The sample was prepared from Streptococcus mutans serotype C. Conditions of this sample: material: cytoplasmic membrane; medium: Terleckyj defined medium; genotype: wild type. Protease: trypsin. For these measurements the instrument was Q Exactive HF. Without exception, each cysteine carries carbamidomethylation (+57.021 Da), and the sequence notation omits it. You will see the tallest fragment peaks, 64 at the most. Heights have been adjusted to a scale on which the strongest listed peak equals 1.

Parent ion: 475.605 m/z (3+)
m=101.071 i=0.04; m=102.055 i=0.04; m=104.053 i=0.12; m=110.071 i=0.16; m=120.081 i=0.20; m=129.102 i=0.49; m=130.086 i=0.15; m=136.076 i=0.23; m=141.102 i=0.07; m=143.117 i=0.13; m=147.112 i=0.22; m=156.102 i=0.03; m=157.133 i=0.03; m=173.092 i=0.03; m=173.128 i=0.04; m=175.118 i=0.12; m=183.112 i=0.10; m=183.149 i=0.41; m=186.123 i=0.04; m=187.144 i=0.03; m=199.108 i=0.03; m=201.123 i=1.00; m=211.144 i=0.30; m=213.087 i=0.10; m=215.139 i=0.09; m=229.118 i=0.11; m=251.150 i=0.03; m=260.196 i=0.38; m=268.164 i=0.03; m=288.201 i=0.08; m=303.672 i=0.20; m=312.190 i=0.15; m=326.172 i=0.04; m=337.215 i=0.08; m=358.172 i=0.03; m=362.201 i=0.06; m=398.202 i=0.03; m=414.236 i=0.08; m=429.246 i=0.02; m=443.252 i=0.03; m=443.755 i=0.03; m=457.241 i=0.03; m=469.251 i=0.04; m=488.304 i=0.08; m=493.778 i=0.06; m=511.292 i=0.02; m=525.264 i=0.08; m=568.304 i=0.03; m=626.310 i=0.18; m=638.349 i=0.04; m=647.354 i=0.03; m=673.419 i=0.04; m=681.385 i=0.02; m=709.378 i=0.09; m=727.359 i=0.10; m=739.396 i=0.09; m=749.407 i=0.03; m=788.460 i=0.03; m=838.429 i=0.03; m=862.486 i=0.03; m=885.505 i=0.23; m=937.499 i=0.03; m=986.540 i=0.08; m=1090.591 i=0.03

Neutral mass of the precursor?
1423.793 Da, i.e. (m/z − 1.00728) × 3.

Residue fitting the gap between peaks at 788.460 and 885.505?
With a residue mass of 97.053, proline (P) matches the gap of 97.045.

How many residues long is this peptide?
Number of residues: 13.

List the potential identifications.
DLPLTPN(+0.98)GKIDIK [0.99]

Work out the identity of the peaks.
147.112 (y1) | 260.196 (y2) | 488.304 (y4) | 673.419 (y6) | 337.215 (y6++) | 788.460 (y7) | 885.505 (y8) | 443.252 (y8++) | 986.540 (y9) | 493.778 (y9++) | 229.118 (b2) | 326.172 (b3) | 937.499 (b9) | 469.251 (b9++) | 129.102 (y1-H2O) | 130.086 (y1-NH3) | 201.123 (a2) | 312.190 (PLT internal) | 398.202 (PN(+0.98)GK internal) | 414.236 (N(+0.98)GKI internal) | 626.310 (PN(+0.98)GKID internal)